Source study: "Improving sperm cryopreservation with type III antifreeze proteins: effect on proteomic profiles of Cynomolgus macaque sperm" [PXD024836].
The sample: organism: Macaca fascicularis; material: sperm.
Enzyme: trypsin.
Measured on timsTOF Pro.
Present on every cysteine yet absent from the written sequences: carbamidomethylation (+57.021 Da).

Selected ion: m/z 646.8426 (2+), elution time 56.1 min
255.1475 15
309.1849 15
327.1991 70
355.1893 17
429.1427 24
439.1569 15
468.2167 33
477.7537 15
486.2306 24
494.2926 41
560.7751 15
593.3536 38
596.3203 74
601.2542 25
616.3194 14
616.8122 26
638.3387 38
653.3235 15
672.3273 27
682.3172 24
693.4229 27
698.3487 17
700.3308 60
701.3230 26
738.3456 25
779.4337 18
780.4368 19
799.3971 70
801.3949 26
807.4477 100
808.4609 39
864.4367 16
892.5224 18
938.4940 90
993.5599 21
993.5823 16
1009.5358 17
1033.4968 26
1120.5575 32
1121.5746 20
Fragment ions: y4 494.2926 | y5 593.3536 | y7 807.4477 | y8 938.4940 | y9 1009.5358 | y11^2 596.3203 | b4 355.1893 | b5 486.2306 | b6 601.2542 | b7 700.3308 | b8 799.3971 | b10 1033.4968 | b5-H2O 468.2167 | b7-H2O 682.3172 | a4 327.1991 | prec-NH3^2 638.3387
Leading candidate: TVT(-h2o)AMDVVYALK
Match probability: 0.55
Competing matches: T(-h2o)VTAMDVVYALK - 0.35
Precursor neutral mass: 1291.671 Da